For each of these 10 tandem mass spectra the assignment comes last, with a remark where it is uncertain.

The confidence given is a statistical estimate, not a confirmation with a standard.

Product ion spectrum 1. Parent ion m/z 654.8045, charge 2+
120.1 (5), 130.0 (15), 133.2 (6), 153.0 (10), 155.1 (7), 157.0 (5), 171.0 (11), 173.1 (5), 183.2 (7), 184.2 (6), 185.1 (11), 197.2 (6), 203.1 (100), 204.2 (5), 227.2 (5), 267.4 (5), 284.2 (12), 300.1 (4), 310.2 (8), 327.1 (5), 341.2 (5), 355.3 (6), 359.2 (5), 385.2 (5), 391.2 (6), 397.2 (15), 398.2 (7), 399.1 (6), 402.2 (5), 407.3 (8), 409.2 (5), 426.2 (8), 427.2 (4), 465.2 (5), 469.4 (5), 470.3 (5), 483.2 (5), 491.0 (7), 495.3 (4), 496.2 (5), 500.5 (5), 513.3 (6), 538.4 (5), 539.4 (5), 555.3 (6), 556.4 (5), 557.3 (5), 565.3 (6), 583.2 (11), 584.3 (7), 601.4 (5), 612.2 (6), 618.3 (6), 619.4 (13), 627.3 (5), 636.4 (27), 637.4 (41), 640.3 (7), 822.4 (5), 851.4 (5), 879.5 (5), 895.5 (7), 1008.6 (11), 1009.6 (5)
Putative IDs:
1) SPVLWGWS[Phospho]LPS: 98%
Precursor mass error: -0.5 ppm
From protein: Rho guanine nucleotide exchange factor 37 (ARHGEF37, A1IGU5)
Location: 665-675
Neutral mass: 1307.594 Da
Fragment annotation:
157.0: a_2
185.1: b_2
203.1: y_2
284.2: b_3
385.2: y_4-98
397.2: b_4
465.2: y_4-18
483.2: y_4
555.3: a_5
565.3: b_5-18
583.2: b_5
640.3: b_6
895.5: b_8-98
1008.6: b_9-98
1009.6: b_9-98 iso1

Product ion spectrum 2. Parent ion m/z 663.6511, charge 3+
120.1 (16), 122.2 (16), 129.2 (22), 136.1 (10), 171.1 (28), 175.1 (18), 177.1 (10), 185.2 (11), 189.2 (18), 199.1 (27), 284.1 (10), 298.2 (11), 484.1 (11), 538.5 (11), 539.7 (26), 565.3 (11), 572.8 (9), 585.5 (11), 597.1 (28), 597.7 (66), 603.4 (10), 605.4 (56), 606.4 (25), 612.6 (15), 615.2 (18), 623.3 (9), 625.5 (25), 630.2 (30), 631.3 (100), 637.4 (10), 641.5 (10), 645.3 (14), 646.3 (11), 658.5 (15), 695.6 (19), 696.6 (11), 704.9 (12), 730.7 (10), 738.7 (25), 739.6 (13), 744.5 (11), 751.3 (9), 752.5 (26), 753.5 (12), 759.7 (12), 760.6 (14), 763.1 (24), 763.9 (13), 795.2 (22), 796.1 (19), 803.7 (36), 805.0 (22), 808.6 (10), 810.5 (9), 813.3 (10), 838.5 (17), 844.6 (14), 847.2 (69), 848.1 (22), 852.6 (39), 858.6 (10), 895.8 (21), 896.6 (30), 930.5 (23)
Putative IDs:
1) TPSSEEIS[Phospho]PTKFPGLYR: 95%
Precursor mass error: +1.1 ppm
From protein: RalA-binding protein 1 (RALBP1, Q15311)
Location: 27-43
Neutral mass: 1987.931 Da
Fragment annotation:
120.1: imm(F)
136.1: imm(Y)
171.1: a_2
175.1: y_1
199.1: b_2
539.7: y_9^2 or y_13^3
597.7: y_15^3
605.4: y_5
606.4: y_5 iso1
623.3: y_10^2
695.6: y_12-98^2
744.5: y_12^2 or b_7
752.5: y_6
753.5: y_6 iso1
803.7: y_14-98^2
847.2: y_15-98^2
852.6: y_14^2
895.8: y_15^2 or y_16-98^2

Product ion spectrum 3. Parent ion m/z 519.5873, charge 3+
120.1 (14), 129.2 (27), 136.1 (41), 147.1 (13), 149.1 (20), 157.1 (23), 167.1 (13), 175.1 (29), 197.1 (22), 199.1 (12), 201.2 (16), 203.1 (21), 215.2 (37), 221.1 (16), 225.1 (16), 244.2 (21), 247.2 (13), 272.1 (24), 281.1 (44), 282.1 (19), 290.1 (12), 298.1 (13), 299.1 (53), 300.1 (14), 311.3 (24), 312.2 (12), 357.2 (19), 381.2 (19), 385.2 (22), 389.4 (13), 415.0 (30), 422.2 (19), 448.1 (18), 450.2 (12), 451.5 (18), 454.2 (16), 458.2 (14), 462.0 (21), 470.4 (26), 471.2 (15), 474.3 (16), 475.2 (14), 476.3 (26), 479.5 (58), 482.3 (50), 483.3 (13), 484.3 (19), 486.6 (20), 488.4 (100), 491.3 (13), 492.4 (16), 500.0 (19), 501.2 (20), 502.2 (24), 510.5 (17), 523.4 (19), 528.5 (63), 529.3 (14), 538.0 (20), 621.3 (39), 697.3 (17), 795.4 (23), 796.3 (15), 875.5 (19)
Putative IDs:
1) SDSLVPGTHT[Phospho]PPIR: 75%
2) SDSLVPGT[Phospho]HTPPIR: 20%
3) SDS[Phospho]LVPGTHTPPIR: 5%
From protein: Phosphatase and actin regulator 1 (PHACTR1, Q9C0D0)
Location: 95-108
Neutral mass: 1555.740 Da
Fragment annotation, taking the likeliest candidate:
157.1: y_1-18
175.1: y_1
203.1: b_2
290.1: b_3
385.2: y_3 or b_4-18
474.3: a_5
479.5: y_9-98^2 or y_8^2
482.3: y_4
483.3: y_4 iso1
502.2: b_5
528.5: y_9^2
538.0: b_11-98^2 or b_10^2

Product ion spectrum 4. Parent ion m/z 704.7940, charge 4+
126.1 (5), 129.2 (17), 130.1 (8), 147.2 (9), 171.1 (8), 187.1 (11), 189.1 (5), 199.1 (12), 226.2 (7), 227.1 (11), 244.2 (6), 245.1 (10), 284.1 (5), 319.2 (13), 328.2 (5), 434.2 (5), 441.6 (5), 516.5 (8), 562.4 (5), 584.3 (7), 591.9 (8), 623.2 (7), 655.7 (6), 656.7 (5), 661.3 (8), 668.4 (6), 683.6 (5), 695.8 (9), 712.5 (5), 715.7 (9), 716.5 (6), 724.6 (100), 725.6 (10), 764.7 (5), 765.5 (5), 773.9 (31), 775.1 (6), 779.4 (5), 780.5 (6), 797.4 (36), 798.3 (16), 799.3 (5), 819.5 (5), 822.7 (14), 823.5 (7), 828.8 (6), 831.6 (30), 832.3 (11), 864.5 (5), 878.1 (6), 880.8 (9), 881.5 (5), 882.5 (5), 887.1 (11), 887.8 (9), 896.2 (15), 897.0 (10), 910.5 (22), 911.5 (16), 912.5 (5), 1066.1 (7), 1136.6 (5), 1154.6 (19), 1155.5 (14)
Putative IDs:
1) ESEDKPEIEDVGS[Phospho]DEEEEKKDGDK: 99%
Precursor mass error: +0.9 ppm
From protein: Heat shock protein HSP 90-alpha (HSP90AA1, P07900)
Location: 251-274
Neutral mass: 2815.147 Da
Fragment annotation:
129.2: y_1-18
147.2: y_1
189.1: a_2
199.1: b_2-18
244.2: y_2-18
245.1: y_2-17
319.2: y_3
434.2: y_4
562.4: y_5
661.3: y_11^2
695.8: y_12-98^2
724.6: y_13-98^2
819.5: y_7
822.7: y_14^2
831.6: y_15-98^2
880.8: y_15^2
896.2: y_16-98^2 or y_23^3
910.5: b_8-18
911.5: b_8-18 iso1
1154.6: b_10-18
1155.5: b_10-18 iso1

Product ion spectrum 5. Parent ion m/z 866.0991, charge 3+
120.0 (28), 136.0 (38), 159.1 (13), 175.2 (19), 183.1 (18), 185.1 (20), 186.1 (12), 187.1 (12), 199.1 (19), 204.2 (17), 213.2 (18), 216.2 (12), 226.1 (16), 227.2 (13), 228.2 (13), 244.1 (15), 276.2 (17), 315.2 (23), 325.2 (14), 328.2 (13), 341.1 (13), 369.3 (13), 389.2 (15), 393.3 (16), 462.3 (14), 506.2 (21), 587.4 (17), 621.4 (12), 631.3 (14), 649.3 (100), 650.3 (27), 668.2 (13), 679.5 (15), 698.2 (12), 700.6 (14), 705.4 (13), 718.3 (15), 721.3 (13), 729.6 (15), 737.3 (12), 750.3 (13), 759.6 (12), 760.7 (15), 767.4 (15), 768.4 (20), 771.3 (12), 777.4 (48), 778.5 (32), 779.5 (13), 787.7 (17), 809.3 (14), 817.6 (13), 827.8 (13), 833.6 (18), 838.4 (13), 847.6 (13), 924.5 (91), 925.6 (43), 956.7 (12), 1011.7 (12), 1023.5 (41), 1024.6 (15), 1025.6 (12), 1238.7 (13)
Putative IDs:
1) SSSAPLIHGLS[Phospho]DLSQVFQPYTLR: 25%
2) SSS[Phospho]APLIHGLSDLSQVFQPYTLR: 25%
3) SS[Phospho]SAPLIHGLSDLSQVFQPYTLR: 20%
4) S[Phospho]SSAPLIHGLSDLSQVFQPYTLR: 15%
From protein: PABIR family member 2 (PABIR2, Q7Z309)
Location: 23-45
Neutral mass: 2595.275 Da
Fragment annotation, taking the likeliest candidate:
120.0: imm(F)
136.0: imm(Y)
175.2: y_1
244.1: b_3-18
315.2: b_4-18
325.2: y_5^2
389.2: y_3
631.3: b_13-98^2 or y_5-18
649.3: y_5
650.3: y_5 iso1
768.4: y_13-98^2
777.4: y_6
787.7: b_15^2
817.6: y_13^2
833.6: p-98^3
924.5: y_7
925.6: y_7 iso1
1023.5: y_8
1024.6: y_8 iso1
1238.7: y_10

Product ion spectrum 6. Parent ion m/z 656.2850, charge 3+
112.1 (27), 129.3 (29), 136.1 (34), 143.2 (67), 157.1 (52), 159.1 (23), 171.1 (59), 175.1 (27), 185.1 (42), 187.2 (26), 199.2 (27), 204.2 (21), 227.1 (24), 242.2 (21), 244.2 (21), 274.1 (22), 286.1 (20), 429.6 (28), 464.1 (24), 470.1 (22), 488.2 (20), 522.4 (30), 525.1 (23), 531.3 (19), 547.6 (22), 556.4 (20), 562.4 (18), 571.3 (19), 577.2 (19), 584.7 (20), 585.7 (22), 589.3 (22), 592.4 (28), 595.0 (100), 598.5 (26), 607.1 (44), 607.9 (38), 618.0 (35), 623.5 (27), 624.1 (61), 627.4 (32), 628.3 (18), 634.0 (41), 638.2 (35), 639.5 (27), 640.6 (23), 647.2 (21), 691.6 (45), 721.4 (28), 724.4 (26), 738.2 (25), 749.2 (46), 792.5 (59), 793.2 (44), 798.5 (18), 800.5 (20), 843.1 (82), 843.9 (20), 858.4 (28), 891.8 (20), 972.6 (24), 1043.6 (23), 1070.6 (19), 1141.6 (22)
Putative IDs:
1) SPTSDDIS[Phospho]LLHESQSDR: 98%
Precursor mass error: +0.7 ppm
From protein: RING finger protein 11 (RNF11, Q9Y3C5)
Location: 7-23
Neutral mass: 1965.833 Da
Fragment annotation:
157.1: a_2 or y_1-18
175.1: y_1
185.1: b_2
286.1: b_3
592.4: y_5
595.0: y_15^3 or y_16-98^3
627.4: y_16^3
634.0: y_11-98^2
639.5: b_12-98^2
691.6: y_12-98^2
721.4: y_6
749.2: y_13-98^2
792.5: y_14-98^2
843.1: y_15-98^2
858.4: y_7
891.8: y_15^2 or y_16-98^2

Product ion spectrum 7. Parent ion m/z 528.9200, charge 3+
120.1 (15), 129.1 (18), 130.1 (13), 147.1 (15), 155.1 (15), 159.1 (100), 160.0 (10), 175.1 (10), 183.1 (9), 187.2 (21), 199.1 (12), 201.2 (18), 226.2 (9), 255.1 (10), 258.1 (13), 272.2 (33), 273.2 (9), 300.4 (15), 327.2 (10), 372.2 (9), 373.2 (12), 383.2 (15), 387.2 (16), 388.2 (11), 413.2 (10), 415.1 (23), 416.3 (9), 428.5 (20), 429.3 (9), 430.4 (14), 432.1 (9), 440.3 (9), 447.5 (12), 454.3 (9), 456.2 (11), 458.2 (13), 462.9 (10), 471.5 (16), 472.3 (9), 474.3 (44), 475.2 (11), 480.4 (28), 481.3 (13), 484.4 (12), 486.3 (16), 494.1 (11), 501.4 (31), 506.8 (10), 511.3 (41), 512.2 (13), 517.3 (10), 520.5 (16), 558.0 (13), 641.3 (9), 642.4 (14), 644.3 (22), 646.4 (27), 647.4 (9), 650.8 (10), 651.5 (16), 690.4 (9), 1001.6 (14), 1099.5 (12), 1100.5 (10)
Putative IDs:
1) SVWLSSWAES[Phospho]PKK: 95%
Precursor mass error: -0.2 ppm
From protein: SH3 and PX domain-containing protein 2A (SH3PXD2A, Q5TCZ1)
Location: 142-154
Neutral mass: 1583.738 Da
Fragment annotation:
147.1: y_1
159.1: imm(W)
187.2: b_2 or b_3^2
372.2: y_3
373.2: b_3
486.3: b_4
501.4: y_9-98^2
506.8: y_8^2
558.0: y_10-98^2 or b_10-98^2
641.3: y_6-98
1099.5: y_9
1100.5: y_9 iso1

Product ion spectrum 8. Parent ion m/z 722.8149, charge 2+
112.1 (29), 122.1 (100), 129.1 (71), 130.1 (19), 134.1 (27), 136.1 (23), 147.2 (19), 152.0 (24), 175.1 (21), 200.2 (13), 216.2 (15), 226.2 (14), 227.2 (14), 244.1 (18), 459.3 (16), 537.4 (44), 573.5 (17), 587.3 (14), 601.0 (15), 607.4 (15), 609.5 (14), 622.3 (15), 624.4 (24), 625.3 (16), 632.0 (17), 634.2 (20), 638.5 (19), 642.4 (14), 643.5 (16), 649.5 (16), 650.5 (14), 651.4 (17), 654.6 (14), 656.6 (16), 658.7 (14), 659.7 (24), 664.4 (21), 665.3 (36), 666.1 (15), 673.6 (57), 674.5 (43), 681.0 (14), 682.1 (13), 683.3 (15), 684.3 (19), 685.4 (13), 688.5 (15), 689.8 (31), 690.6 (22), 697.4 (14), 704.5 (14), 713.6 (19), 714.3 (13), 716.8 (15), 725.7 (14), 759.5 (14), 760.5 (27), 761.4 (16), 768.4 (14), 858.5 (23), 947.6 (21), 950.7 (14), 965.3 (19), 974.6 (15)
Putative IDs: no confident match
Neutral mass: 1443.615 Da

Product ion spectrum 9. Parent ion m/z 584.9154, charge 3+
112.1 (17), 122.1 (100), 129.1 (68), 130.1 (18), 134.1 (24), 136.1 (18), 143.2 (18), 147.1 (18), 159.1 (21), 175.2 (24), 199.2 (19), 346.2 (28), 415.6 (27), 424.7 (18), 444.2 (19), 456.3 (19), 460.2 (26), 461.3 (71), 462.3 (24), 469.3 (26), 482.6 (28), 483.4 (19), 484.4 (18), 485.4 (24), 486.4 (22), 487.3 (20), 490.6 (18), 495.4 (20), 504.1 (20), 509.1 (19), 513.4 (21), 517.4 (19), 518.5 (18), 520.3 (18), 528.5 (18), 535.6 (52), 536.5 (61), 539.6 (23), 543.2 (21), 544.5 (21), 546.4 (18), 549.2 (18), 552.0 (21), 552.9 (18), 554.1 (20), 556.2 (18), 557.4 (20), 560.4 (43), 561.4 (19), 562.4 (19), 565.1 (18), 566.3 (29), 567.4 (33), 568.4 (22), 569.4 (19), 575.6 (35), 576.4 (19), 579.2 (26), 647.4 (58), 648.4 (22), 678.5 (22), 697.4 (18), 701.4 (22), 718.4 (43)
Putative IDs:
1) S[Phospho]RTAS[Phospho]LTSAASVDGNR: 20%
2) S[Phospho]RTASLT[Phospho]SAASVDGNR: 15%
3) S[Phospho]RTASLTS[Phospho]AASVDGNR: 10%
4) S[Phospho]RT[Phospho]ASLTSAASVDGNR: 10%
5) another sequence or form: 45%
Neutral mass: 1751.724 Da
Fragment annotation, taking the likeliest candidate:
175.2: y_1
346.2: y_3
444.2: y_4-17
461.3: y_4
462.3: y_4 iso1
469.3: b_9-98^2
482.6: b_8^2
560.4: y_5
561.4: y_5 iso1
647.4: y_6
648.4: y_6 iso1
701.4: y_7-17
718.4: y_7

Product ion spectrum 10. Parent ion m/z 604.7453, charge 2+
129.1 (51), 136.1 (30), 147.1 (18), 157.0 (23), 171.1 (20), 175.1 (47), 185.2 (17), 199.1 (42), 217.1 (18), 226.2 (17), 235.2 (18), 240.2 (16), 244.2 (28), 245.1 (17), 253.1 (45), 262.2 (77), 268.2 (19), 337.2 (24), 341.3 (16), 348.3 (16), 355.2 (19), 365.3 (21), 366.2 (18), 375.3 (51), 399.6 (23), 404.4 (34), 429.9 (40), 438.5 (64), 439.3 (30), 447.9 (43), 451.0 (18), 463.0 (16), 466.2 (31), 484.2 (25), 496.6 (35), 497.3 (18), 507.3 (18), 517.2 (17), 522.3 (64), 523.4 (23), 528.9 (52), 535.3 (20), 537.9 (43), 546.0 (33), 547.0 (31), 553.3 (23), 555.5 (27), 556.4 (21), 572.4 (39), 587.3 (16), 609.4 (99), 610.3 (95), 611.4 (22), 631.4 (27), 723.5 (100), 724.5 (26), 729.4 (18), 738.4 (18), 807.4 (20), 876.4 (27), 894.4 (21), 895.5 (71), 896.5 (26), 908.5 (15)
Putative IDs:
1) ESSS[Phospho]ESFISR: 90%
2) ESS[Phospho]SESFISR: 10%
Precursor mass error: +0.2 ppm
From protein: Rabankyrin-5 (ANKFY1, Q9P2R3)
Location: 44-53
Neutral mass: 1207.476 Da
Fragment annotation, taking the likeliest candidate:
157.0: y_1-18
175.1: y_1
199.1: b_2-18
217.1: b_2
244.2: y_2-18
262.2: y_2
375.3: y_3
404.4: y_7-98^2
447.9: y_8-98^2
496.6: y_8^2
522.3: y_4
523.4: y_4 iso1
609.4: y_5
738.4: y_6
807.4: y_7-98
894.4: y_8-98

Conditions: organism=Homo sapiens. MS instrument: Orbitrap Fusion Lumos. MS2 resolution: low (0.5 m/z tolerance).